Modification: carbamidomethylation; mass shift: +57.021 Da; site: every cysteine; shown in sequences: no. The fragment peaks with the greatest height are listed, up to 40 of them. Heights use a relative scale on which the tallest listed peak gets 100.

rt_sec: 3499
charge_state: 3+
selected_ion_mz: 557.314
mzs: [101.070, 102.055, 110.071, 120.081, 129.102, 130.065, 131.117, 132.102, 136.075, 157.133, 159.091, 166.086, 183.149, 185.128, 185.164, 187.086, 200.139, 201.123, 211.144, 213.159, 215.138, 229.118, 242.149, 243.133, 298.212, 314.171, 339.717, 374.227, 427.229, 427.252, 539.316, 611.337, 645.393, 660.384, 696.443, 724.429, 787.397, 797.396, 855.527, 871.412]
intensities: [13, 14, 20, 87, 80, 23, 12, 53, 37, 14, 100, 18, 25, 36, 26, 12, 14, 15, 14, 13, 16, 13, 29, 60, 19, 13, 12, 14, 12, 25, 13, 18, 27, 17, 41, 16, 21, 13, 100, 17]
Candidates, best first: {"LQQATSWPLAKNSIL": "90%"}
Mods: none; Matched intensity: 30%; Bond coverage: 4 of 14; Neutral mass: 1668.920 Da; Residues whose order the peaks leave open: L1-Q2, Q3-W7, P8-L9, A10-I14
Matched peaks: y1 = 132.102, y6 = 645.393, y8 = 855.527, b2 = 242.149, b7-H2O = 797.396, Q immonium = 101.070, W immonium = 159.091

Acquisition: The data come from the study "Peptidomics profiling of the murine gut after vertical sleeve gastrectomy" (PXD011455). Species sampled: Mus musculus. Protease digestion: not performed. Acquired on Q Exactive.